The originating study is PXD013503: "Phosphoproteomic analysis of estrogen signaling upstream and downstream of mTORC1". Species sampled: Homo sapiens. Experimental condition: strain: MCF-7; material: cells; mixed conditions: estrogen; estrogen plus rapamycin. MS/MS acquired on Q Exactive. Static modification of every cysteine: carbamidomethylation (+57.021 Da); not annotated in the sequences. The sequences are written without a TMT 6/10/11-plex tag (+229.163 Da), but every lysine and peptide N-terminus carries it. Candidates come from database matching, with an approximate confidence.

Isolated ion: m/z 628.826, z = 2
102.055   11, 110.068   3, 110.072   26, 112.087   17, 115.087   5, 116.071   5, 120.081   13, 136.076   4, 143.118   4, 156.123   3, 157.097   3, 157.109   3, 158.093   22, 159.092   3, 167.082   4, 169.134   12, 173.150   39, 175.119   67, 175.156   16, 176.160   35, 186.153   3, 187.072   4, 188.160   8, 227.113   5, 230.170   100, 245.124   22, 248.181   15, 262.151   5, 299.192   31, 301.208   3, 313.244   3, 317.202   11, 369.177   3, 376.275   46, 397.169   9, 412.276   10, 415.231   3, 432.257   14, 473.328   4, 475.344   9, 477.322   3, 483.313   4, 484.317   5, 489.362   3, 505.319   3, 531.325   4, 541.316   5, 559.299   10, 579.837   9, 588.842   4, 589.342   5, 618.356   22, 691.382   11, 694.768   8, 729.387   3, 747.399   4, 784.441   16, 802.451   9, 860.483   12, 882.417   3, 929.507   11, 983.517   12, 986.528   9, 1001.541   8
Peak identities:
* 175.119 = y1
* 262.151 = y2
* 432.257 = y4
* 531.325 = y5
* 618.356 = y6
* 747.399 = y7
* 860.483 = y8
* 397.169 = b1
* 882.417 = b6
* 157.109 = y1-H2O
* 158.093 = y1-NH3
* 245.124 = y2-NH3
* 415.231 = y4-NH3
* 729.387 = y7-H2O
* 412.276 = b2-H3PO4
* 541.316 = b3-H3PO4
* 784.441 = b6-H3PO4
* 369.177 = a1
* 579.837 = precursor-H3PO4++
* 102.055 = imm E
* 112.087 = imm R-NH3
* 230.170 = tag ion
Call: S[+79.9663]LESVGISR - secure, 99%
Elemental formula: C47[13C]4H91N13[15N]O20P; Monoisotopic mass: 1255.6376 Da; Share of listed intensity explained: 46%; Bonds covered: 8 of 8; Taxon: Homo sapiens; Residues whose order the peaks leave open: none